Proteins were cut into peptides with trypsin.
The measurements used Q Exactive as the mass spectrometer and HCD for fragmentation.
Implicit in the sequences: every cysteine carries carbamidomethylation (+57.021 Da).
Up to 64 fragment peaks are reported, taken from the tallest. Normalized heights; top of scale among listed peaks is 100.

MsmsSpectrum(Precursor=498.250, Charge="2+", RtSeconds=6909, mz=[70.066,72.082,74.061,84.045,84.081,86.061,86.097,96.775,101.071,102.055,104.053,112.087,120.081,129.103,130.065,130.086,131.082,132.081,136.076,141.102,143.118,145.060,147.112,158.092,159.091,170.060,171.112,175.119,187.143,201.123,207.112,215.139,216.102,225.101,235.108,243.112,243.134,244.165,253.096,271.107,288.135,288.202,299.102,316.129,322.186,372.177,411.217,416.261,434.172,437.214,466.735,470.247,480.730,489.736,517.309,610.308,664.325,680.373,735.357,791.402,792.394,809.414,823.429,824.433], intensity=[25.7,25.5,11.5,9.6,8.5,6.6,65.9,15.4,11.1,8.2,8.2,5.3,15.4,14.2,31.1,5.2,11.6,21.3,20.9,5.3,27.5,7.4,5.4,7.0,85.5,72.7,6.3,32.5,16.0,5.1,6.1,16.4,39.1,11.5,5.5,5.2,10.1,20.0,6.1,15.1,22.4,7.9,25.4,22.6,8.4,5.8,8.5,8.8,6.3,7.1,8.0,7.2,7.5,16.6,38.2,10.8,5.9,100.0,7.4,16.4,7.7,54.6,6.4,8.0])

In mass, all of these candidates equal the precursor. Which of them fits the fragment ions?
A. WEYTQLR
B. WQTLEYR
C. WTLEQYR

A
The b and y ions that match come to 7 for A, 2 for B and 3 for C.

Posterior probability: 0.99
Explained peaks:
y1	175.119
y2	288.202
y3	416.261
y4	517.309
y5	680.373
y6	809.414
b2	316.129
y1-NH3	158.092
y6-H2O	791.402
y6-NH3	792.394
a2	288.135
precursor-NH3^2	489.736
T immonium	74.061
E-H2O immonium	84.045
L/I immonium	86.097
Q immonium	101.071
E immonium	102.055
R-NH3 immonium	112.087
Y immonium	136.076
W immonium	159.091